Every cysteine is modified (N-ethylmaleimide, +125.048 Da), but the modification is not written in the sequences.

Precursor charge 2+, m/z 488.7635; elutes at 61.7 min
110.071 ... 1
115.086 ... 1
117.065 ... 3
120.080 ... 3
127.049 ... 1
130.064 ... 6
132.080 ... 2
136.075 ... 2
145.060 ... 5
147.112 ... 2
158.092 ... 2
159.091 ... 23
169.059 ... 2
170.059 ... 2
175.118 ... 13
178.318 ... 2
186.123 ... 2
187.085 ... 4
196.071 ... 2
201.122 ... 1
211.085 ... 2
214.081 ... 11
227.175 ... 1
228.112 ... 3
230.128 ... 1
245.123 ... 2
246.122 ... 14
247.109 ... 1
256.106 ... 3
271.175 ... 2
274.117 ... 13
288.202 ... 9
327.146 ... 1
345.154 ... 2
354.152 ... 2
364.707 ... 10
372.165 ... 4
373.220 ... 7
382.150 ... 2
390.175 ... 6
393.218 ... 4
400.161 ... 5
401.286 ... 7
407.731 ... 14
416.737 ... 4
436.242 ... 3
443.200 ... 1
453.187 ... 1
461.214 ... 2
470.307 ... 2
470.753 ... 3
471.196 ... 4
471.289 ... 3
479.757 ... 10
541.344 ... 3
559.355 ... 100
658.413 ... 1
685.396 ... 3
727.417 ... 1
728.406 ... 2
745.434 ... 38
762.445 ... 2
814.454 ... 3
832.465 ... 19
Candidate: GSSWASILR (secure, 99%)
Modifications: none; Formula: C43H69N13O13; Cleavages seen: 6 of 8; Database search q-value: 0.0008
Peak identities:
110.071 ... 1 <?>
115.086 ... 1 <?>
117.065 ... 3 <a2>
120.080 ... 3 <?>
127.049 ... 1 <b2-H2O>
130.064 ... 6 <?>
132.080 ... 2 <?>
136.075 ... 2 <?>
145.060 ... 5 <b2>
147.112 ... 2 <?>
158.092 ... 2 <y1-NH3>
159.091 ... 23 <imm W>
169.059 ... 2 <?>
170.059 ... 2 <?>
175.118 ... 13 <y1>
178.318 ... 2 <?>
186.123 ... 2 <?>
187.085 ... 4 <?>
196.071 ... 2 <?>
201.122 ... 1 <int. SI>
211.085 ... 2 <?>
214.081 ... 11 <b3-H2O>
227.175 ... 1 <int. IL>
228.112 ... 3 <?>
230.128 ... 1 <?>
245.123 ... 2 <?>
246.122 ... 14 <int. SW-CO>
247.109 ... 1 <?>
256.106 ... 3 <int. SW-H2O>
271.175 ... 2 <y2-NH3>
274.117 ... 13 <int. SW>
288.202 ... 9 <y2>
327.146 ... 1 <int. SWA-H2O>
345.154 ... 2 <int. SWA>
354.152 ... 2 <?>
364.707 ... 10 <y6-NH3 2+>
372.165 ... 4 <?>
373.220 ... 7 <y6 2+>
382.150 ... 2 <?>
390.175 ... 6 <?>
393.218 ... 4 <?>
400.161 ... 5 <b4-H2O>
401.286 ... 7 <y3>
407.731 ... 14 <y7-H2O 2+>
416.737 ... 4 <y7 2+>
436.242 ... 3 <?>
443.200 ... 1 <?>
453.187 ... 1 <?>
461.214 ... 2 <?>
470.307 ... 2 <y4-H2O>
470.753 ... 3 <?>
471.196 ... 4 <b5-H2O>
471.289 ... 3 <y4-NH3>
479.757 ... 10 <prec-H2O 2+>
541.344 ... 3 <y5-H2O>
559.355 ... 100 <y5>
658.413 ... 1 <?>
685.396 ... 3 <?>
727.417 ... 1 <y6-H2O>
728.406 ... 2 <y6-NH3>
745.434 ... 38 <y6>
762.445 ... 2 <?>
814.454 ... 3 <y7-H2O>
832.465 ... 19 <y7>

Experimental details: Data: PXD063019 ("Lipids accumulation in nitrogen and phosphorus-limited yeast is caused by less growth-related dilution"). The study covers Yarrowia lipolytica and Rhodotorula toruloides. Recorded for this sample: strain: IFO0880; material: cells; method: label-free data-dependent acquisition, Orbitrap Fusion Lumos. Protease: trypsin. Fragmentation type: HCD.